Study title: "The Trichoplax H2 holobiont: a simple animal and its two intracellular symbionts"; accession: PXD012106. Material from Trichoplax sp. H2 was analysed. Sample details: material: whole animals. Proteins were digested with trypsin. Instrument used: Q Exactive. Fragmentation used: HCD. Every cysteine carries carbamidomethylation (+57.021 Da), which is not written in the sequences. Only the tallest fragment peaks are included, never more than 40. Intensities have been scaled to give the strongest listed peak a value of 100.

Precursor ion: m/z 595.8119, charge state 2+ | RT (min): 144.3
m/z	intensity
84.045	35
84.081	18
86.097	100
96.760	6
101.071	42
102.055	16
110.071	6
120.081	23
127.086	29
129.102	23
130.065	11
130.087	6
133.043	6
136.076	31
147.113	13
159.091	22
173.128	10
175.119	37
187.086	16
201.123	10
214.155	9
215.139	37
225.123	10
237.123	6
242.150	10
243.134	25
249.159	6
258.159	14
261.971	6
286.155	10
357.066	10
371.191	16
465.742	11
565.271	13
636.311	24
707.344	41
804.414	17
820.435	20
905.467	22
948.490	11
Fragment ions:
- y1 +R, 175.119
- y4 +QFD, 565.271
- y5 +A, 636.311
- y6 +A, 707.344
- y7 +L, 820.435
- y8 +Q, 948.490
- b2 +LE, 243.134
- b3 +Q, 371.191
- y8-18^2, 465.742
- b2-18, 225.123
- a2, 215.139
- int(QL-28), 214.155
- int(QL), 242.150
- imm. E-18, 84.045
- imm. L/I, 86.097
- imm. Q, 101.071
- imm. E, 102.055
- imm. F, 120.081
Candidate peptides:
* LEQLAAQFDR	firm
Bond coverage: 6 of 9
Protein: Spectrin beta chain (TRIADDRAFT_32414, B3SAT8)
Location: 396-405
Observed mass: 1189.609 Da
Stretches of unproven order: L1-E2, Q7-D9